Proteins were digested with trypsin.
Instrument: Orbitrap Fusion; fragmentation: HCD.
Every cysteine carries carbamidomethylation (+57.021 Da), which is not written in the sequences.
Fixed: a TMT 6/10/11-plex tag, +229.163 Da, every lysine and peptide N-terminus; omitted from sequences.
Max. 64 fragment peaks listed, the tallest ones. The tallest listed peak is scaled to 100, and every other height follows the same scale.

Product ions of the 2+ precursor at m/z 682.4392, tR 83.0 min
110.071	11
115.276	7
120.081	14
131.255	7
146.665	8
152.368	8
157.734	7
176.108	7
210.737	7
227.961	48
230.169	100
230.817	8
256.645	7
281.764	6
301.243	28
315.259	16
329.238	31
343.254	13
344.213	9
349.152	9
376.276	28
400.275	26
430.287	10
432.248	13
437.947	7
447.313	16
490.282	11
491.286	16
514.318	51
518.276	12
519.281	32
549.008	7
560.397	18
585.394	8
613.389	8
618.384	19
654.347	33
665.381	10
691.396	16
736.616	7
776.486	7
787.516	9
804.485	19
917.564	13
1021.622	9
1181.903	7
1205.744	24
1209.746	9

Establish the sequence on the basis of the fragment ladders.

The neutral mass calculated from the precursor m/z 682.4392 and charge 2+ is 1362.864 Da.

y series, C-terminal residue first, counted from water plus a proton (19.018):
y1 376.276: +357.258 = K(+229.16)
y2 447.313: +71.037 = A
y3 560.397: +113.084 = L/I
y5 787.516: +227.119 = possibly A + R, or L/I + N, or Q + V
y7 1021.622: +234.106 = possibly A + Y, or F + S, or H + P
Delta mass, final y ion to intact peptide (MH+): 342.25 = L/I with the terminal +229.16

b ions, from the N-terminus, starting at a proton (1.007):
b1 343.254: +342.247 = L/I with the terminal +229.16
b2 430.287: +87.033 = S
b4 691.396: +261.109 = possibly F + N
b5 804.485: +113.089 = L/I
b6 917.564: +113.079 = L/I
From: last b ion; to: whole peptide (MH+ - H2O); difference: 428.30 = possibly A + K(+229.16)

Between the cleavages of b 430.287 and y 787.516, by the precursor mass: 147.08 = F
Between the cleavages of b 691.396 and y 787.516, by the precursor mass: 114.03 = N

The match is LSFNLLAK (calculated mass 1362.864 Da). Note that the steps do not separate L from I.

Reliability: 99%
Peak assignments:
m/z 120.081: immonium F
m/z 230.169: intact tag
m/z 315.259: a1
m/z 343.254: b1
m/z 349.152: int(SFN)
m/z 376.276: y1
m/z 430.287: b2
m/z 447.313: y2
m/z 560.397: y3
m/z 691.396: b4
m/z 776.486: a5
m/z 787.516: y5
m/z 804.485: b5
m/z 917.564: b6
m/z 1021.622: y7